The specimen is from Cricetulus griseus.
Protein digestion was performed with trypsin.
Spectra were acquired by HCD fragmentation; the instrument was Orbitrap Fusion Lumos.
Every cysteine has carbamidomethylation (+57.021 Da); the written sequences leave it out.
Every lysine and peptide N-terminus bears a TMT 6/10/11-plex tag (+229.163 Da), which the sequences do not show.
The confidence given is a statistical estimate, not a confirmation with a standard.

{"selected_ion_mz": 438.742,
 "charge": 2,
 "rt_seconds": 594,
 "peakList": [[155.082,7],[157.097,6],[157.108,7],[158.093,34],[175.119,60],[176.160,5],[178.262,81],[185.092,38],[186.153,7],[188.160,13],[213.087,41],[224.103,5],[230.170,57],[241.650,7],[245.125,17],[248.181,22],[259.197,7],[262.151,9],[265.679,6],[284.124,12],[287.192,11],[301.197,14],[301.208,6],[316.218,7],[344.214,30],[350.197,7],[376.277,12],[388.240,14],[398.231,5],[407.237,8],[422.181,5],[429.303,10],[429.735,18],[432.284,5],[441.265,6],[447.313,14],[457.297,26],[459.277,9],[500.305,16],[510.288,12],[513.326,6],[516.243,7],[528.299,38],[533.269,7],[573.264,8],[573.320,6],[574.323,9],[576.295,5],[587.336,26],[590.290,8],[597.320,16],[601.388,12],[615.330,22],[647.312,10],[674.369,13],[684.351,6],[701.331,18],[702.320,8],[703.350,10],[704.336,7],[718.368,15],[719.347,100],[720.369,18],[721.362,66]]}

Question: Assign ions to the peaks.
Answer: 157.108 (y1-H2O), 158.093 (y1-NH3), 175.119 (y1), 230.170 (cleaved tag), 245.125 (y2-NH3), 259.197 (a1), 262.151 (y2), 287.192 (b1), 316.218 (a2), 344.214 (b2), 429.735 (parent-H2O^2), 441.265 (b3), 500.305 (a4), 510.288 (b4-H2O), 516.243 (y5-NH3), 528.299 (b4), 533.269 (y5), 573.264 (y6-NH3), 587.336 (a5), 590.290 (y6), 597.320 (b5-H2O), 615.330 (b5), 684.351 (b6-H2O)

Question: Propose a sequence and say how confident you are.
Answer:
1. GGPSSSR: 0.99

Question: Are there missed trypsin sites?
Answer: No missed sites.

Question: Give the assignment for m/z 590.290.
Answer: The ion observed at m/z 590.290 is y6. It represents the last 6 residues (GPSSSR), charge 1+.

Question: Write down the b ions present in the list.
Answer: b1, b2, b3, b4 and b5.

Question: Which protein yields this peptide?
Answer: Ras-interacting protein 1 (Rasip1, A0A9J7G4S1), residues 402 to 408 (shared; other genes: 1).